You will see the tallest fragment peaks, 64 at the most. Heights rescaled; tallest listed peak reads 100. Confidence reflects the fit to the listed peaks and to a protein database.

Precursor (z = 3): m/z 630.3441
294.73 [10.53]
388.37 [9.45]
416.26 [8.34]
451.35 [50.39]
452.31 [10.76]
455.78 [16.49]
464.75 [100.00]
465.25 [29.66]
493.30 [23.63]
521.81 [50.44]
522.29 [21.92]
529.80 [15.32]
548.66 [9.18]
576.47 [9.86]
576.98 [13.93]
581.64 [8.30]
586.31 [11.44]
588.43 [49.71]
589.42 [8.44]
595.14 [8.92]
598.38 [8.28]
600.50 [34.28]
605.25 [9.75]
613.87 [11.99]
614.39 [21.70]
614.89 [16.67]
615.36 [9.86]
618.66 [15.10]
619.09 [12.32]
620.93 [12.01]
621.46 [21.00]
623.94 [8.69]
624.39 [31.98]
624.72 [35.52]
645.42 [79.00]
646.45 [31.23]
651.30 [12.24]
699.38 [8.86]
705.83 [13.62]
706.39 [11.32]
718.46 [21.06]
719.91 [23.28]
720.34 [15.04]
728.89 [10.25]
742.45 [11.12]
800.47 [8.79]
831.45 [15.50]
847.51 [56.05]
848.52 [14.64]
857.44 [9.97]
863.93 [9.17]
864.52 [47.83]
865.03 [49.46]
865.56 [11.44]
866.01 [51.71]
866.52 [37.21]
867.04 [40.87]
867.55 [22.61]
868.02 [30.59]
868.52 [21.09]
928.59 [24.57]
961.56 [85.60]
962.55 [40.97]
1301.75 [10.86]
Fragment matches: 451.35 y1; 588.43 y2; 294.73 y2++; 645.42 y3; 831.45 y4; 928.59 y5; 464.75 y5++; 521.81 y6++; 586.31 y7++; 742.45 y10++; 493.30 b2; 718.46 b4; 847.51 b5; 961.56 b6; 529.80 b7++; 1301.75 b9; 651.30 b9++; 719.91 b10++; 613.87 b8-H2O++; 624.72 precursor-H2O+++; 452.31 y1 iso1; 589.42 y2 iso1; 646.45 y3 iso1; 848.52 b5 iso1; 962.55 b6 iso1
Best match: [TMTpro]-TSPQENPWGHK[TMTpro]
How sure: secure
Modified residues: a TMTpro tag on the N-terminus and a TMTpro tag on K11
Calculated monoisotopic mass: 1888.0088 Da
Precursor error: +0.9 ppm
Intensity explained: 52%
Cleavages seen: 9 of 10
Residues whose order the peaks leave open: P3-Q4

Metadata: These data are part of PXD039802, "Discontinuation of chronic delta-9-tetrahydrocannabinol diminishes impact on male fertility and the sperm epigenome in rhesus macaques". Organism: Macaca mulatta. Sample conditions: run type: fraction series; material: seminal fluid; mixed conditions: pre-THC, moderate THC, heavy THC and post-discontinuation samples plus pooled reference. Proteolysis was carried out with trypsin. Spectrometer: Orbitrap Fusion. Expect fragment mass errors of up to 0.5 m/z.